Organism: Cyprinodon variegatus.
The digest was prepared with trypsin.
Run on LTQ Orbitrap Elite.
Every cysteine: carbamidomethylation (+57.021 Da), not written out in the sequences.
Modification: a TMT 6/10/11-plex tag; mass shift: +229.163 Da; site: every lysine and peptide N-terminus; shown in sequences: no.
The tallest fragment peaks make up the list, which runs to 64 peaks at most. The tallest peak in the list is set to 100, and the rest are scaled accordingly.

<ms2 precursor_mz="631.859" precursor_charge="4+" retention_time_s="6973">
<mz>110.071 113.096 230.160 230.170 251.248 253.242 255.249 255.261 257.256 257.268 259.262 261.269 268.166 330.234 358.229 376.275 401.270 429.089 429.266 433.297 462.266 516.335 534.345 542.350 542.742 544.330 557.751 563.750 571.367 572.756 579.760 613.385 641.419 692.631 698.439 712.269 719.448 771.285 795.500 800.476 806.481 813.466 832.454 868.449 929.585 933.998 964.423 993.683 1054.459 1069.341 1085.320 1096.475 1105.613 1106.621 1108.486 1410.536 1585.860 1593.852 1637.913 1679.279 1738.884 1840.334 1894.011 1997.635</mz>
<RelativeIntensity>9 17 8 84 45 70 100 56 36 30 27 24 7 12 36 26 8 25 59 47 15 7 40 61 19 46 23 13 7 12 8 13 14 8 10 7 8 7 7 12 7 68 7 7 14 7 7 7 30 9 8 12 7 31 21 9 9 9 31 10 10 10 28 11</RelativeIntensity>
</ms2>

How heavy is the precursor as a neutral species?
The calculation (m/z − 1.00728) × 4 returns 2523.407 Da.

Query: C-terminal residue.
Lysine, written K.

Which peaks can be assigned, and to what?
* 230.170 = intact tag
* 813.466 = b6
* 542.350 = b3
* 429.266 = b2
* 433.297 = y2
* 534.345 = y3
* 358.229 = b1
* 1894.011 = b16
* 376.275 = y1
* 641.419 = b4
* 613.385 = y4-H2O
* 330.234 = a1
* 698.439 = b5
* 401.270 = a2
* 268.166 = int(PGL)
* 516.335 = y3-H2O
* 933.998 = y16-NH3++

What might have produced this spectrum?
QAIVGDVNTDRPGLLDPTGK
ID confidence: confident

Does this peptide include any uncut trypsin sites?
No missed cleavages.

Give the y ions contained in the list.
y1, y2 and y3.

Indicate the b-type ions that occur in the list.
b1, b2, b3, b4, b5, b6 and b16.